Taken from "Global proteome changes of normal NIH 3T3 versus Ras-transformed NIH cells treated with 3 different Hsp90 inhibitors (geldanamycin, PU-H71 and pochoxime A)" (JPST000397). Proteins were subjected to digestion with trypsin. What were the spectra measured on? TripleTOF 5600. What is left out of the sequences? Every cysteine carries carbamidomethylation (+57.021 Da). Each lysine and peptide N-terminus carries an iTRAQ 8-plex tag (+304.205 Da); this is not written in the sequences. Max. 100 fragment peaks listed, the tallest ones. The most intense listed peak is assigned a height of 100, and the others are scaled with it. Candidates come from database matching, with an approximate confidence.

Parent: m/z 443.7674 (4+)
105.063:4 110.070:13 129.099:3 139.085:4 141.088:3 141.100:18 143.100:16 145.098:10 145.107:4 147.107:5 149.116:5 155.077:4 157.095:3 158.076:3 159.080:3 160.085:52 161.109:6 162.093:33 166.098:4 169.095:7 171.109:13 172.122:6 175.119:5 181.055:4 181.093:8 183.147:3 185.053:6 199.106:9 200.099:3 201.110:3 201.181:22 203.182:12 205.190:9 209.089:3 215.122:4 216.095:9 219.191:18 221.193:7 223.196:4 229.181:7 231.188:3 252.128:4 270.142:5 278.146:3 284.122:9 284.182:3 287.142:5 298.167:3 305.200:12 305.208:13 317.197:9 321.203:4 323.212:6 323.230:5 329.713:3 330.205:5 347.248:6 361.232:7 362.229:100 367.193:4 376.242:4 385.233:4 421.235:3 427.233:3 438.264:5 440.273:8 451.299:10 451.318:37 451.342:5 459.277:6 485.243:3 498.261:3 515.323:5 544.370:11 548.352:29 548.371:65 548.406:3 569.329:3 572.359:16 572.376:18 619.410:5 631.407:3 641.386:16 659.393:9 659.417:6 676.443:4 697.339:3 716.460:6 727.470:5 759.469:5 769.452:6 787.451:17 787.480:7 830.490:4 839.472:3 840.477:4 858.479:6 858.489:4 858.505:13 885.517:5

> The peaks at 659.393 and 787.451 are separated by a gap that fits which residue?
The spacing of 128.058 matches glutamine (Q), whose residue mass is 128.059.

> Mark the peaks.
y1 = 451.318 | y2 = 548.371 | y3 = 619.410 | y4 = 716.460 | b1 = 362.229 | b3 = 572.376 | b4 = 659.393 | b5 = 787.451 | b6 = 858.505 | b4-H2O = 641.386 | b5-H2O = 769.452 | b6-H2O = 840.477 | a3 = 544.370 | a4 = 631.407 | a5 = 759.469 | internal APT = 270.142

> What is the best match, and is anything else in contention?
GPLSQAPTPAPK
Match probability: 99%
Alternative assignments: none